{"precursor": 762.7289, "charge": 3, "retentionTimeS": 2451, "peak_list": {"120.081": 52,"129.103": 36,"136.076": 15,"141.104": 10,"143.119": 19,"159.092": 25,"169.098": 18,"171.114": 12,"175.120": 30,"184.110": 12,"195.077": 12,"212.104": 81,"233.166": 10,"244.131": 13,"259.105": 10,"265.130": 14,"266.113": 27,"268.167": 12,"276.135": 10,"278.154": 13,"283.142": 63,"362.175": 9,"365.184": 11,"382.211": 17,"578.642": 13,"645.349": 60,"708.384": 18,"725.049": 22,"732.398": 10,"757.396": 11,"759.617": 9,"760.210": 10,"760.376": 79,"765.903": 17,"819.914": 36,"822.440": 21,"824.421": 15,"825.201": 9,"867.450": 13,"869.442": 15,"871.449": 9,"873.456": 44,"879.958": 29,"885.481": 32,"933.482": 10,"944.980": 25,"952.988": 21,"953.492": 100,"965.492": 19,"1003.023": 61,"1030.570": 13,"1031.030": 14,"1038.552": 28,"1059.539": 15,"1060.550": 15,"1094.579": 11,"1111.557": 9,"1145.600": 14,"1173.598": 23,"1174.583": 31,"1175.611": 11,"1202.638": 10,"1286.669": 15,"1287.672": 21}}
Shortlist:
1. NPAVFDLDKLNWLN[Deamidated]GHYIR - firm
Mods: deamidation on N14; Formula: C106H156N28O29; Theoretical neutral mass: 2285.1593 Da; Precursor error: +2.4 ppm; Matched intensity: 50%; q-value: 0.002; Stretches of unproven order: N1-P2, F5-L7, D8-K9, L10-N11, G15-I18
Matched peaks: 212.104 b2 | 760.376 y6 | 283.142 b3 | 645.349 y5 | 120.081 imm. F | 873.456 y7 | 175.120 y1 | 266.113 b3-NH3 | 159.092 imm. W | 1287.672 y10 M+1 | 952.988 y15 2+ | 143.119 int AV-CO | 169.098 int PA | 382.211 b4 | 1060.550 y8 M+1 | 1286.669 y10 | 1059.539 y8 | 136.076 imm. Y | 265.130 b3-H2O | 244.131 int DK | 171.114 int AV | 195.077 b2-NH3 | 184.110 a2 | 268.167 int PAV | 365.184 b4-NH3 | 757.396 b7 | 141.104 int PA-CO | 362.175 int VFD

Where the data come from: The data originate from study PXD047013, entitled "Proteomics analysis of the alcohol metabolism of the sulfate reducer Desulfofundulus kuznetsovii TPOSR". The sample analysed here came from Desulfofundulus sp. TPOSR. The sample: strain: TPOSR (DSM 110707); genome: GCF_011393055.1; material: cells; treatment: lactate (20 mM) as electron donor; time: mid-exponential phase. Cleavage enzyme: trypsin. Run on Orbitrap Exploris 480, fragmented with HCD.